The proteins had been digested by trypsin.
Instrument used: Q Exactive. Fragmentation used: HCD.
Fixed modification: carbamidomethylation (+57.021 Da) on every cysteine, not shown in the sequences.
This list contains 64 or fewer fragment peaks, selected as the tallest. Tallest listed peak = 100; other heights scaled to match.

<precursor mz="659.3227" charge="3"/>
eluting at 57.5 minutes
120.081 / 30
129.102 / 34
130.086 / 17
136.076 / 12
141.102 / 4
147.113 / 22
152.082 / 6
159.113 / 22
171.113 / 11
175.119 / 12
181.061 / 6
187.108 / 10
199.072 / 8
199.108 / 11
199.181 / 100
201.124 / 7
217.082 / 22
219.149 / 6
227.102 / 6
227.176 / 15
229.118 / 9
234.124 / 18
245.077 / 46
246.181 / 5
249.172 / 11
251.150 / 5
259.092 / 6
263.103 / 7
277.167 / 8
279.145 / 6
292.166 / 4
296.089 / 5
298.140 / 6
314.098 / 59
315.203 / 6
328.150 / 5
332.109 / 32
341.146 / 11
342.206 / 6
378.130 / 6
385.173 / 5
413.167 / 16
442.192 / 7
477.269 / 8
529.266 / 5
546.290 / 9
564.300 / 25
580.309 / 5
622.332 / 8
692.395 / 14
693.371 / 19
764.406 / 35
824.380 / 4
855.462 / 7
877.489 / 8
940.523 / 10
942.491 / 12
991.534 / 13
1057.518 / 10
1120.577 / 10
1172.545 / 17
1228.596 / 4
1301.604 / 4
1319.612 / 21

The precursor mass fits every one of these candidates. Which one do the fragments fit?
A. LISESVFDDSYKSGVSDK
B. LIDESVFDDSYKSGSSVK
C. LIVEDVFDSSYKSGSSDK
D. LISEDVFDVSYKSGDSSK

The answer is B. Matches (b and y ions) = 2 for A, 13 for B, 2 for C and 6 for D.

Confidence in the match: firm, 99%
Fragment annotation: 120.081 [imm(F)], 129.102 [y1-H2O], 130.086 [y1-NH3], 136.076 [imm(Y)], 147.113 [y1], 199.181 [a2], 227.176 [b2], 246.181 [y2], 314.098 [internal-DES-H2O], 315.203 [y3-H2O], 332.109 [internal-DES], 342.206 [b3], 378.130 [internal-FDD], 477.269 [y5], 529.266 [y10++], 546.290 [y6-H2O], 564.300 [y6], 692.395 [y7], 855.462 [y8], 942.491 [y9], 1057.518 [y10], 1172.545 [y11], 1301.604 [y12-H2O], 1319.612 [y12]